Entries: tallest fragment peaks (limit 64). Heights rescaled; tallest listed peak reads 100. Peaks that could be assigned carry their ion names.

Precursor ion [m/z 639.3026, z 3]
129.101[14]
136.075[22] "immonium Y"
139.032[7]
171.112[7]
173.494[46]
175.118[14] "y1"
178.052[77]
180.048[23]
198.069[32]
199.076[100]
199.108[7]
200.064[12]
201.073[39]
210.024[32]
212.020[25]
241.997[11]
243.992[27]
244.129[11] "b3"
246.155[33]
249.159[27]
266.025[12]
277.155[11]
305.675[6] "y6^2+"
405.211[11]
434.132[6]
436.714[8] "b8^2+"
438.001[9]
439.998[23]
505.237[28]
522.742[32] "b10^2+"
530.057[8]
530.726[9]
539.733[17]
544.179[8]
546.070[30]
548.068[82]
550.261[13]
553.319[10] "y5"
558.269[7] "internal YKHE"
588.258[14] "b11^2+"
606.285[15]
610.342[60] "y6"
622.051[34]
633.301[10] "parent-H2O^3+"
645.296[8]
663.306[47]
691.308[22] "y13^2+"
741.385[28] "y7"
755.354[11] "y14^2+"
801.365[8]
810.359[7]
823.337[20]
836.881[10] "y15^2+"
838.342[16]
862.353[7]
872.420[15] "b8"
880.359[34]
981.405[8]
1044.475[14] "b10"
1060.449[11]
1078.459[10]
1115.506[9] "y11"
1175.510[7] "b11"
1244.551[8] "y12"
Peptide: SGVYKHEAGDMMGGHAIR (almost certain, 99%)
Modified residues: none
Error: +1.6 ppm
Explained intensity: 24%
Protein match: Cathepsin B (Ctsb, P10605)
Residues: 264-281
Species: Mus musculus
Order taken from the database: S1-V3, G9-D10, G14-I17
Another precursor seems to contribute: LYQSC[Carbamidomethyl]ADPTGC[Carbamidomethyl]GTGSDAR/3 at m/z 639.27, with y2 246.155, b2 277.155, b3 405.211, y5 505.237, y6 606.285, y7 663.306, y8 823.337, b7 838.342, y9 880.359, y10 981.405, y11 1078.459

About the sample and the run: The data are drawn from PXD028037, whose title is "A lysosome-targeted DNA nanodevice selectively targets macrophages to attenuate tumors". The origin of the sample is Mus musculus. Digestion was done with trypsin. These are HCD spectra acquired on Orbitrap Fusion Lumos.